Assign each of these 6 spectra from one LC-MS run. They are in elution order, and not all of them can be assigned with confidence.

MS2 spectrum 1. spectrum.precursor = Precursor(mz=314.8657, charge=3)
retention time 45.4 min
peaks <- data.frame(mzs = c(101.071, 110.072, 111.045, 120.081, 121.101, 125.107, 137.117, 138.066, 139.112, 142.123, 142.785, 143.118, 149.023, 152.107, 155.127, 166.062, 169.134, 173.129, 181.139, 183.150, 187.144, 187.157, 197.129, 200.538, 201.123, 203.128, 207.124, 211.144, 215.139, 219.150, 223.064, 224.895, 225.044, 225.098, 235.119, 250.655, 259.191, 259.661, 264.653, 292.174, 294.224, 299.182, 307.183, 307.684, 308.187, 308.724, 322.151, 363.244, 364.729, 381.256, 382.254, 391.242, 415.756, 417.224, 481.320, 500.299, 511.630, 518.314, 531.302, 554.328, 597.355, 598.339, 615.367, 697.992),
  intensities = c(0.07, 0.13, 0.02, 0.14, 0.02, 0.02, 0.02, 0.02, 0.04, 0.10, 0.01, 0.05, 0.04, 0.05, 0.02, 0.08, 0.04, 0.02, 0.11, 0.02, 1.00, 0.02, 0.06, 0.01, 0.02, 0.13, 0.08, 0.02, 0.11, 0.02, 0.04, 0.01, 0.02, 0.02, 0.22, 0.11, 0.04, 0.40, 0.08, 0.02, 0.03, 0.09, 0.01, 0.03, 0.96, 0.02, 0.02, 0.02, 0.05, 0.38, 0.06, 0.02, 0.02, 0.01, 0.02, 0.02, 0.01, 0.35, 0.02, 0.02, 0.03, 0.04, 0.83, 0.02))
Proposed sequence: LTLPHSIR(+6.02) [99%]
Ion assignments:
y1: 181.139
y2: 294.224
y3: 381.256
y4: 518.314
y4^2+: 259.661
y5: 615.367
y5^2+: 308.187
y6^2+: 364.729
b2: 215.139
y3-18: 363.244
y4-18: 500.299
y4-18^2+: 250.655
y5-18: 597.355
y5-17: 598.339
y5-18^2+: 299.182
b2-18: 197.129
a2: 187.144
SI-28 internal: 173.129
LP-28 internal: 183.150
SI internal: 201.123
PH-28 internal: 207.124
LP internal: 211.144
HS internal: 225.098
PH internal: 235.119
PHS internal: 322.151
imm. H: 110.072

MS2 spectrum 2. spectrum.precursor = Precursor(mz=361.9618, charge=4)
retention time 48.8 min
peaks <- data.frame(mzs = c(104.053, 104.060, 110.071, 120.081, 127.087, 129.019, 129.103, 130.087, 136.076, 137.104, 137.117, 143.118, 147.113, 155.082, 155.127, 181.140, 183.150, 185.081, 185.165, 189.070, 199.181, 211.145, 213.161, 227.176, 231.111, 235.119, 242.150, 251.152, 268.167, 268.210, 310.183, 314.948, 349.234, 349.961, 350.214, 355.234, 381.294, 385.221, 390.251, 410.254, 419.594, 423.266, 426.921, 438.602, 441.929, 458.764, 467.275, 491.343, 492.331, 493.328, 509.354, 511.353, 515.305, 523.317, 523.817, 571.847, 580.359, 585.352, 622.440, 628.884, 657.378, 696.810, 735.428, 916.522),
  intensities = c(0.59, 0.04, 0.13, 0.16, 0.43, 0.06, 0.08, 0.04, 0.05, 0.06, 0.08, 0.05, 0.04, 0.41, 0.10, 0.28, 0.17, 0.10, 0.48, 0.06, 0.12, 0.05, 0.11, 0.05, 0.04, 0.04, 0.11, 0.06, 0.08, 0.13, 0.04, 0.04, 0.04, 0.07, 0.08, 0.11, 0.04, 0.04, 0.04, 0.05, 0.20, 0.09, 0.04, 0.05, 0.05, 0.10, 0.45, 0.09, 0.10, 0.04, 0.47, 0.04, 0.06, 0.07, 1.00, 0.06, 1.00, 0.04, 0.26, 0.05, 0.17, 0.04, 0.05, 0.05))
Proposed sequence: MGPLINR(+6.02)PHLER(+6.02) [99%]
Ion assignments:
y1: 181.140
y2: 310.183
y3: 423.266
y5: 657.378
y6^2+: 410.254
y7^2+: 467.275
y8^2+: 523.817
y9^2+: 580.359
y10^2+: 628.884
y10^3+: 419.594
y10^4+: 314.948
y11^3+: 438.602
b2: 189.070
y7-17: 916.522
y7-17^2+: 458.764
y8-17^2+: 515.305
y9-17^2+: 571.847
GP-28 internal: 127.087
GP internal: 155.082
PL-28 internal: 183.150
LI-28 internal: 199.181
PL internal: 211.145
LI internal: 227.176
PH internal: 235.119
HL internal: 251.152
GPL internal: 268.167
imm. M: 104.053
imm. H: 110.071

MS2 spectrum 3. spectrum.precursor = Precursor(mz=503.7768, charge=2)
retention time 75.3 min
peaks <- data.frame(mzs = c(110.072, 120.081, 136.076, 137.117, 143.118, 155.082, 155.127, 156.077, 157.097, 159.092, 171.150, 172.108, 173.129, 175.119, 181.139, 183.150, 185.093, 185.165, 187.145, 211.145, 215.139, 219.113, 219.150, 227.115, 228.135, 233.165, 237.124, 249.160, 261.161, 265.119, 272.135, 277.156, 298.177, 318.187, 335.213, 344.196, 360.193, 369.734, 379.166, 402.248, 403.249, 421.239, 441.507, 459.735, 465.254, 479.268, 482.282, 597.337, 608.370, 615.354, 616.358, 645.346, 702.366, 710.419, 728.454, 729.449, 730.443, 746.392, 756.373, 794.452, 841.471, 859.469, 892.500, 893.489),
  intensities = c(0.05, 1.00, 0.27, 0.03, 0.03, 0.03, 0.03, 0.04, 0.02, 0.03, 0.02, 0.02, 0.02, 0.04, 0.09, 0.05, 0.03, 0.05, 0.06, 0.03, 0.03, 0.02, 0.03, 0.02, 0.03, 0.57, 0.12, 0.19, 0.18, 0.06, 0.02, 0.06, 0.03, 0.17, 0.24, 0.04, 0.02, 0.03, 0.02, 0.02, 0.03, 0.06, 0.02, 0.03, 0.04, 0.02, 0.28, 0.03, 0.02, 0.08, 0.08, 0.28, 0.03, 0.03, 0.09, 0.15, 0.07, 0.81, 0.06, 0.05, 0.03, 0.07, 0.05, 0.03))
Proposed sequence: FLTYFPGR(+6.02) [99%]
Ion assignments:
y1: 181.139
y3: 335.213
y4: 482.282
y5: 645.346
y6: 746.392
y7: 859.469
b2: 261.161
y3-17: 318.187
y4-17: 465.254
y7-18: 841.471
y7-18^2+: 421.239
b3-18: 344.196
a2: 233.165
PG internal: 155.082
LT-28 internal: 187.145
LT internal: 215.139
TY-28 internal: 237.124
TY internal: 265.119
imm. F: 120.081
imm. Y: 136.076

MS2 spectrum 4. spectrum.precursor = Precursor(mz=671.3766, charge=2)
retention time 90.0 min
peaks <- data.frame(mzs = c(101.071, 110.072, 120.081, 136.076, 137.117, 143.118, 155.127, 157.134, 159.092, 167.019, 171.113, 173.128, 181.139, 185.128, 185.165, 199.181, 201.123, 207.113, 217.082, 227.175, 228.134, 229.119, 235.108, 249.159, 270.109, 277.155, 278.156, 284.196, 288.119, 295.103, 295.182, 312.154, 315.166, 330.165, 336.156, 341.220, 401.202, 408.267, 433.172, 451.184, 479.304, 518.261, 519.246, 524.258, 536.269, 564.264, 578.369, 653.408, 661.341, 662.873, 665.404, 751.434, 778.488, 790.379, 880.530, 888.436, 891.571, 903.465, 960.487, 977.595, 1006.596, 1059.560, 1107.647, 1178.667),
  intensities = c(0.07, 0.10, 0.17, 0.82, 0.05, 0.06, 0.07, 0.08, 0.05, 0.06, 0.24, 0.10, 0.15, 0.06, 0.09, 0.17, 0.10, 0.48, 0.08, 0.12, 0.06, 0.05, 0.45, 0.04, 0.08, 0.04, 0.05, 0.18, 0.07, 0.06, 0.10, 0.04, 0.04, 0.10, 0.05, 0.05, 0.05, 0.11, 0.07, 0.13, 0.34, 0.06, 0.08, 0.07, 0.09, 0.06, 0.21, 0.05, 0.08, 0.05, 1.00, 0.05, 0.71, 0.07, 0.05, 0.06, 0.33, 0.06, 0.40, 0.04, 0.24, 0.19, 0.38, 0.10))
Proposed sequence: YATDLLSVALNR(+6.02) [99%]
Ion assignments:
y1: 181.139
y2: 295.182
y3: 408.267
y4: 479.304
y5: 578.369
y6: 665.404
y7: 778.488
y8: 891.571
y9: 1006.596
y10: 1107.647
b2: 235.108
b3: 336.156
b4: 451.184
b5: 564.264
y2-17: 278.156
b4-18: 433.172
a2: 207.113
a5: 536.269
VA-28 internal: 143.118
AL-28 internal: 157.134
VA internal: 171.113
LS-28 internal: 173.128
AL internal: 185.128
LL-28 internal: 199.181
LS internal: 201.123
TD internal: 217.082
LL internal: 227.175
LN internal: 228.134
DL internal: 229.119
ATD-18 internal: 270.109
VAL internal: 284.196
ATD internal: 288.119
TDL-18 internal: 312.154
TDL internal: 330.165
ATDL internal: 401.202
imm. Y: 136.076

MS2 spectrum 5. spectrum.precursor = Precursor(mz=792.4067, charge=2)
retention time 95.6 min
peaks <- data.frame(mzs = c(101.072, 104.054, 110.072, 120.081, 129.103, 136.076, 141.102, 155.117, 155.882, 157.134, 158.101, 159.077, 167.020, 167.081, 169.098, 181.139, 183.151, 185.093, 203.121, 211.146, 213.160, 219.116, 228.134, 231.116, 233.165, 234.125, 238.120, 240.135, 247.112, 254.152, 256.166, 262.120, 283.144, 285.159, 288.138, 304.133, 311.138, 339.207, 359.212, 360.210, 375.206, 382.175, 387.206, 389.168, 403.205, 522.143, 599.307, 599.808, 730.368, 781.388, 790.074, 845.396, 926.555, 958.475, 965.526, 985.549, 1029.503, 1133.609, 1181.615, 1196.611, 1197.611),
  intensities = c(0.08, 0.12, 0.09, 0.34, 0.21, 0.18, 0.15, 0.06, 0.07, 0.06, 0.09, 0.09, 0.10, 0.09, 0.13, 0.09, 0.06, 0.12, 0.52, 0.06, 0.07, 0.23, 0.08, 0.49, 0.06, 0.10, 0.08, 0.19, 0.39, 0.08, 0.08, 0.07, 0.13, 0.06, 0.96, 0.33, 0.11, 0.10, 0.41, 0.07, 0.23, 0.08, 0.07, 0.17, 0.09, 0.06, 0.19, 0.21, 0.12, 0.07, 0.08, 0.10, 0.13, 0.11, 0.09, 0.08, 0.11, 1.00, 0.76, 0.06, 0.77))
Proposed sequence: MVGVPAALDM(+15.99)MLTGR(+6.02) [50%] / MVGVPAALDMM(+15.99)LTGR(+6.02) [45%]
Same sequence; the site is what is uncertain.
Ion assignments (first sequence):
y1: 181.139
y3: 339.207
y6: 730.368
y7: 845.396
y8: 958.475
y11: 1197.611
y11^2+: 599.307
b2: 231.116
b3: 288.138
b4: 387.206
y11-64: 1133.609
a2: 203.121
a4: 359.212
PAA internal: 240.135
GVP internal: 254.152
VGV internal: 256.166
imm. M: 104.054
y11^2+ 13C: 599.808

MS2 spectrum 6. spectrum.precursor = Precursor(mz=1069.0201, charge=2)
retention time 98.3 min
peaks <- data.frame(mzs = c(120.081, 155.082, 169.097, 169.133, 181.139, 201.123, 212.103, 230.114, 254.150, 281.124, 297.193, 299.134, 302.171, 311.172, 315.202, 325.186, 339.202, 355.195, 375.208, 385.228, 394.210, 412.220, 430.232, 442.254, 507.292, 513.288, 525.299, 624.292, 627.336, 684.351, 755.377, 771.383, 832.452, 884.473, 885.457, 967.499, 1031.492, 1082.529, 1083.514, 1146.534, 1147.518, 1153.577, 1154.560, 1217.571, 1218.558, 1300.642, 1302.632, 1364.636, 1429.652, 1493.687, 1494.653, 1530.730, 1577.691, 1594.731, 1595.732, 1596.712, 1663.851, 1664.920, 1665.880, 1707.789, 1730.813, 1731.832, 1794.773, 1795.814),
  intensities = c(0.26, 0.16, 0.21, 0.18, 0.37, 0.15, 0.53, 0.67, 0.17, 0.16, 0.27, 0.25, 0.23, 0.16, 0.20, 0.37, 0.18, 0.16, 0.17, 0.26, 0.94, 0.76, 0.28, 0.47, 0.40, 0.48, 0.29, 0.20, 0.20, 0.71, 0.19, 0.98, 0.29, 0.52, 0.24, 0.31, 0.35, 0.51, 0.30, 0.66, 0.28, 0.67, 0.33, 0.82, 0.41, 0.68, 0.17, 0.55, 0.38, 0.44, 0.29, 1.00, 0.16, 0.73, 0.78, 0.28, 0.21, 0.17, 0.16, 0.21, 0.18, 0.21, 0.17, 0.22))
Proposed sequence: AGTLSITEFADM(+15.99)LSGNAGGFR(+6.02) [99%]
Ion assignments:
y1: 181.139
y3: 385.228
y4: 442.254
y5: 513.288
y6: 627.336
y7: 684.351
y8: 771.383
y9: 884.473
y10: 1031.492
y11: 1146.534
y12: 1217.571
y13: 1364.636
y14: 1493.687
y15: 1594.731
y16: 1707.789
b3: 230.114
b5: 430.232
y11-64: 1082.529
y12-64: 1153.577
y13-64: 1300.642
y15-64: 1530.730
y15-17: 1577.691
b3-18: 212.103
b4-18: 325.186
b5-18: 412.220
b6-18: 525.299
LS internal: 201.123
TLS internal: 302.171
imm. F: 120.081
y15 13C: 1595.732

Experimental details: Sample: Homo sapiens. Recorded for this sample: strain: SNU-1; material: cells; health: stomach cancer; fraction: fraction 7. Digested with trypsin. Acquisition details: instrument Q Exactive, fragmentation HCD.